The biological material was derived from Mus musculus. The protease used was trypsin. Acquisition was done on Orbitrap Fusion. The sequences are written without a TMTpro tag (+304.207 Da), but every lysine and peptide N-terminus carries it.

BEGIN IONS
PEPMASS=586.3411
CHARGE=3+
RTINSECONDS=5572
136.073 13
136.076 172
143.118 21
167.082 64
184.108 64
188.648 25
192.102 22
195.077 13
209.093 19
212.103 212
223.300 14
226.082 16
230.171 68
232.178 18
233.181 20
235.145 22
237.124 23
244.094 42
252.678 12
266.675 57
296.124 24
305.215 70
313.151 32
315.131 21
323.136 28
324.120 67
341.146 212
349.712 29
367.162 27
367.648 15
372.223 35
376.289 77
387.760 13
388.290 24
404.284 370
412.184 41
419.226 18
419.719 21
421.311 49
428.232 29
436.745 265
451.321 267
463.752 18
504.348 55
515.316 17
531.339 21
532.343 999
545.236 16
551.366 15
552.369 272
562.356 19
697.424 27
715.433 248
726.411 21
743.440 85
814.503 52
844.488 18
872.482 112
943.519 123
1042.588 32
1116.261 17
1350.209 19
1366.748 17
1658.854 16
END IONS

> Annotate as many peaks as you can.
451.32 y1 +K, 552.37 y2 +T, 715.43 y3 +Y, 814.50 y4 +V, 404.28 b1 +V, 532.34 b2 +Q, 743.44 b4 +PN, 872.48 b5 +E, 943.52 b6 +A, 1042.59 b7 +V, 697.42 y3-H2O, 515.32 b2-NH3, 726.41 b4-NH3, 376.29 a1, 504.35 a2, 844.49 a5, 184.11 PN-CO internal, 212.10 PN internal, 226.08 NE-H2O internal, 244.09 NE internal, 315.13 NEA internal, 323.14 PNE-H2O internal, 341.15 PNE internal, 412.18 PNEA internal, 136.08 Y immonium, 305.22 intact tag

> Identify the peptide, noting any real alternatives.
VQPNEAVYTK
Reliability: 0.99

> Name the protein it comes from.
Glucose-6-phosphate 1-dehydrogenase X (G6pdx, Q00612), residues 394 to 403.

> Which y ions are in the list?
y1, y2, y3 and y4.